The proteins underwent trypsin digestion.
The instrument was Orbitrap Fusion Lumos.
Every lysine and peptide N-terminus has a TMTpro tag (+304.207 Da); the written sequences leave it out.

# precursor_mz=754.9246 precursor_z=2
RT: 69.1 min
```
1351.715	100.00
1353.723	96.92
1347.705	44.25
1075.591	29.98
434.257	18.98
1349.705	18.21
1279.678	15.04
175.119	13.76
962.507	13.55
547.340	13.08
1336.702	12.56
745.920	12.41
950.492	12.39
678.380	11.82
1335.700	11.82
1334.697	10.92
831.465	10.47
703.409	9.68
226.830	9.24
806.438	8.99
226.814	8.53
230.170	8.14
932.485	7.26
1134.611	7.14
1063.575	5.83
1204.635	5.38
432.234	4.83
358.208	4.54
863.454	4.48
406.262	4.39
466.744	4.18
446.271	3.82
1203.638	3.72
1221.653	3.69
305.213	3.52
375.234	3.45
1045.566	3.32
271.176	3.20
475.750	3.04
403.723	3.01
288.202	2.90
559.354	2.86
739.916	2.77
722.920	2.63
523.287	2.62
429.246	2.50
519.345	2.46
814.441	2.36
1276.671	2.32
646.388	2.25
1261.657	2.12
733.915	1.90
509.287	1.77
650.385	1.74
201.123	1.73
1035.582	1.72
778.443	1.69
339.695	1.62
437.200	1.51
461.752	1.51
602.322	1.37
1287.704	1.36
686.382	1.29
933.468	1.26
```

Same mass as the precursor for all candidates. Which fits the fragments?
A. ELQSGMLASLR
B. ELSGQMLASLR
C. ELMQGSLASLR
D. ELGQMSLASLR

C fits best.

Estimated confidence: 99%
Identified fragments: 1075.591 is y10 | 434.257 is b1 | 175.119 is y1 | 962.507 is y9 | 547.340 is b2 | 745.920 is p-H2O++ | 950.492 is b6 | 678.380 is b3 | 831.465 is y8 | 703.409 is y7 | 806.438 is b4 | 932.485 is b6-H2O | 1134.611 is b8 | 1063.575 is b7 | 1204.635 is b9-H2O isotope | 358.208 is y3-NH3 | 863.454 is b5 | 406.262 is a1 | 446.271 is y4 | 1203.638 is b9-H2O | 1221.653 is b9 | 305.213 is intact tag | 375.234 is y3 | 1045.566 is b7-H2O | 271.176 is y2-NH3 | 288.202 is y2 | 559.354 is y5 | 429.246 is y4-NH3 | 519.345 is a2 | 814.441 is y8-NH3 | 646.388 is y6 | 650.385 is a3 | 1035.582 is a7 | 778.443 is a4 | 686.382 is y7-NH3 | 933.468 is b6-NH3